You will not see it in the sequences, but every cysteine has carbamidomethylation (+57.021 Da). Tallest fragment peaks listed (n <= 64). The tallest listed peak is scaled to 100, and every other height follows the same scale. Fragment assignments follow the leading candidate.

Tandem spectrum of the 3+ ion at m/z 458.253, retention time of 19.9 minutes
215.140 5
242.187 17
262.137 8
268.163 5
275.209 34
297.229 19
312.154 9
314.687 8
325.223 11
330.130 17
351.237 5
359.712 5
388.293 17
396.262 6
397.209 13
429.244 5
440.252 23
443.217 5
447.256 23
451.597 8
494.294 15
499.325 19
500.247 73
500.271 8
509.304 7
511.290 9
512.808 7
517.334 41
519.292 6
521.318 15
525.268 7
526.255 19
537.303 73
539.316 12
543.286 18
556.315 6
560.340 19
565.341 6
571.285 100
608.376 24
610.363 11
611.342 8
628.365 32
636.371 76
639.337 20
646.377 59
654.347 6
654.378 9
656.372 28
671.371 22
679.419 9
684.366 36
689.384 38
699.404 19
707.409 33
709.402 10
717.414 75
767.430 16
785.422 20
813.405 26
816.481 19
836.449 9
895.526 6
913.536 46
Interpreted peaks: 262.137: y2 | 429.244: y4-H2O | 447.256: y4 | 500.247: b4 | 543.286: y10-H2O++ | 556.315: b10++ | 560.340: y5 | 571.285: b5 | 656.372: a6 | 671.371: y6-H2O | 684.366: b6 | 689.384: y6 | 813.405: b7
Peptide: LRDDAIELGKDK, very high
Formula: C58H101N17O21; Monoisotopic mass: 1371.7358 Da; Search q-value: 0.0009; Precursor neutral mass: 1371.737 Da

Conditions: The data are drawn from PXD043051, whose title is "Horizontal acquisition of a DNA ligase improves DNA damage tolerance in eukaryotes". Taxon: Adineta vaga. Sample conditions: material: whole animal soluble protein extract. The digesting enzyme was trypsin. The experiment used timsTOF Pro as its mass spectrometer.